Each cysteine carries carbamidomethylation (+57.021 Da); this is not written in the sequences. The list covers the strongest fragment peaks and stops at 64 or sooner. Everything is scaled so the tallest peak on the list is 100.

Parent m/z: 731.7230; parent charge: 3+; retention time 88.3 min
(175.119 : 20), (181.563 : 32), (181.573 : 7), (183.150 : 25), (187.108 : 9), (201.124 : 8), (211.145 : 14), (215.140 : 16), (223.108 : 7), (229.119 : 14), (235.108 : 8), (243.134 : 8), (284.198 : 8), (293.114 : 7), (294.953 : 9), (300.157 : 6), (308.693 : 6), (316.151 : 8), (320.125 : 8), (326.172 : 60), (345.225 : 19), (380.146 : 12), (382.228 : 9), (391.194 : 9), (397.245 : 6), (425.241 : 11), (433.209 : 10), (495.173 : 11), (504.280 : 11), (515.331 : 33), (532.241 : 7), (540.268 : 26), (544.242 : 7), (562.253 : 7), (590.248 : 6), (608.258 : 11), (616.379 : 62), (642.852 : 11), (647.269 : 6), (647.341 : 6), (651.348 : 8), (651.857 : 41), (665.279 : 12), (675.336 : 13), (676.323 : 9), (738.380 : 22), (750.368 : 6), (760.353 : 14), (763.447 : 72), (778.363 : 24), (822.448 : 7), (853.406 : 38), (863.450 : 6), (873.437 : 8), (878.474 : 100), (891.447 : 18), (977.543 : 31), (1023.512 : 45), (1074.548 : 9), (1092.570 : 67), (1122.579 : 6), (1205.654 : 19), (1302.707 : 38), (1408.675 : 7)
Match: LDSYELGLPLDVDFTK[+42.0106]K[+42.0106]R, probability 0.85
Calculated mass: 2192.1365 Da
Matched intensity: 72%
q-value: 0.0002
Source protein: Nucleolar complex protein 14 (NOP14, Q99207)
Protein positions: 593-610
Precursor neutral mass: 2192.147 Da
Assigned peaks:
mz,ion
175.119,y1
183.150,int. LP-CO
201.124,a2
211.145,int. LP
215.140,int. EL-CO
229.119,b2
243.134,int. EL
284.198,int. LGL
293.114,int. YE
300.157,int. ELG
308.693,y4^2
316.151,b3
326.172,int. PLD
345.225,y2
380.146,int. SYE
382.228,y5^2
425.241,int. PLDV
495.173,int. DSYE
515.331,y3
540.268,int. PLDVD
590.248,b5-H2O
608.258,b5
616.379,y4
642.852,y10-H2O^2
651.857,y10^2
750.368,a7
760.353,b7-H2O
763.447,y5
778.363,b7
863.450,a8
873.437,b8-H2O
878.474,y6
891.447,b8
977.543,y7
1092.570,y8
1205.654,y9
1302.707,y10

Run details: Sample source (organism): Saccharomyces cerevisiae. Recorded for this sample: material: cells; medium: medium lacking leucine and uracil. Proteins were proteolysed with trypsin. Mass spectrometer Orbitrap Eclipse, fragmentation HCD.